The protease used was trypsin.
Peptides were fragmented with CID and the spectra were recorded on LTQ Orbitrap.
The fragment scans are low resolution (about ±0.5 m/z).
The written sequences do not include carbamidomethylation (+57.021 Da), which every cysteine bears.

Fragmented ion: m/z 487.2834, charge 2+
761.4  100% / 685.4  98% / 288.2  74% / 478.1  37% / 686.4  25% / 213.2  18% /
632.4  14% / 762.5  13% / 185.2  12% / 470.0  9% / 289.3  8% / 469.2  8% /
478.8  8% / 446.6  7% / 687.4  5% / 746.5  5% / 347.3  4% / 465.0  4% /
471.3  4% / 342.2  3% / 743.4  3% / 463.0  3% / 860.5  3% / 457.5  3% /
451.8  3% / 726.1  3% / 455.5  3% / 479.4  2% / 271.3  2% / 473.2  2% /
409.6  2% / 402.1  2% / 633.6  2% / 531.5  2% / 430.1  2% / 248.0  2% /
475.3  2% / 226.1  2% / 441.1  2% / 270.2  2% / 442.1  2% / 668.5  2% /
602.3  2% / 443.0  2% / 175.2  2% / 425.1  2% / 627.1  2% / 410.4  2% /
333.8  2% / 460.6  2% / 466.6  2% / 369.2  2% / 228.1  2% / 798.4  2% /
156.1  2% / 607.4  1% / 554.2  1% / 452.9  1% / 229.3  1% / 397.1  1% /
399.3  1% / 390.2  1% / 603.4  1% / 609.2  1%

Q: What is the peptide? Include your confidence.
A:
* LVEEGVVTK 99%

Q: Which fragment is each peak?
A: {"185.2": "a2", "213.2": "b2", "342.2": "b3", "347.3": "y3", "471.3": "b4", "478.1": "p-H2O(2+)", "632.4": "y6", "743.4": "y7-H2O", "761.4": "y7", "762.5": "y7+i", "860.5": "y8"}